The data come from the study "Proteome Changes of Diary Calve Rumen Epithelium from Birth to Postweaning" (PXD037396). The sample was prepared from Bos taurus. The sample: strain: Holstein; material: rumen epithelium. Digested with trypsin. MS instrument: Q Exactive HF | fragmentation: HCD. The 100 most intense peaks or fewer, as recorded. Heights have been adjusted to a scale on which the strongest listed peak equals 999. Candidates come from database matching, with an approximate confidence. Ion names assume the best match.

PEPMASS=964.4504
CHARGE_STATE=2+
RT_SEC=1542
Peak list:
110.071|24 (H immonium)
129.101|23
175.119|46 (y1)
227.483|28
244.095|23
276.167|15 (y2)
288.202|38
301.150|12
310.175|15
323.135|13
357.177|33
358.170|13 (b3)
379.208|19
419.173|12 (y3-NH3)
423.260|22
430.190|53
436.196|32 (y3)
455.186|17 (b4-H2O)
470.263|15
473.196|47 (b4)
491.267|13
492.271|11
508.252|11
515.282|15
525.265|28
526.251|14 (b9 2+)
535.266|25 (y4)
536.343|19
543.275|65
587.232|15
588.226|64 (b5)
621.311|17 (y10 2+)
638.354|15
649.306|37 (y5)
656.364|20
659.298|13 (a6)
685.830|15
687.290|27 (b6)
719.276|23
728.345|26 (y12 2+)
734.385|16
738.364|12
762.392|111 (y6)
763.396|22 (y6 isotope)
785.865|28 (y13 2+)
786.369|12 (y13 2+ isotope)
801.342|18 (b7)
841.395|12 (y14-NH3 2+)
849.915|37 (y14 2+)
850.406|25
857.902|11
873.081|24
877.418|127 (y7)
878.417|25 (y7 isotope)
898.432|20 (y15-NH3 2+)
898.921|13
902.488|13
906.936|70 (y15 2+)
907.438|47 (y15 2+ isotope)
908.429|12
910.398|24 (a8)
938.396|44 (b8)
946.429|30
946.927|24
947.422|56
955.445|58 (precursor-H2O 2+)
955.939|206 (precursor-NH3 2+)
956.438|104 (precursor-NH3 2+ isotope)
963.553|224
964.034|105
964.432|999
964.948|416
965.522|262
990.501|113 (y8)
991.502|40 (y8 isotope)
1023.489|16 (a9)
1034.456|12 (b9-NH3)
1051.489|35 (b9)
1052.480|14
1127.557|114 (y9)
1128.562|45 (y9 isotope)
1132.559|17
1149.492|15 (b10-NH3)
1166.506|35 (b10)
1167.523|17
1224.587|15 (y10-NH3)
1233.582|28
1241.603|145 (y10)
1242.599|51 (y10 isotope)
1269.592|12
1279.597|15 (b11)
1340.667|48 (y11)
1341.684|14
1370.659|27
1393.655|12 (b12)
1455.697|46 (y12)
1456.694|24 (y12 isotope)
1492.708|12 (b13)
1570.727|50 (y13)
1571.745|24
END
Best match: DNKDDVNHLDLNVC(cam)TR (99%)
PTMs: carbamidomethylation on C14
Chemical formula: C77H126N26O30S
Calculated mass: 1926.8854 Da
Precursor mass error: +0.4 ppm
Explained intensity: 43%
Bond coverage: 15 of 15
Protein match: CD109 antigen (CD109, A0A3Q1M6A2)
Precursor neutral mass: 1926.886 Da
Order not fixed by the main ion series: none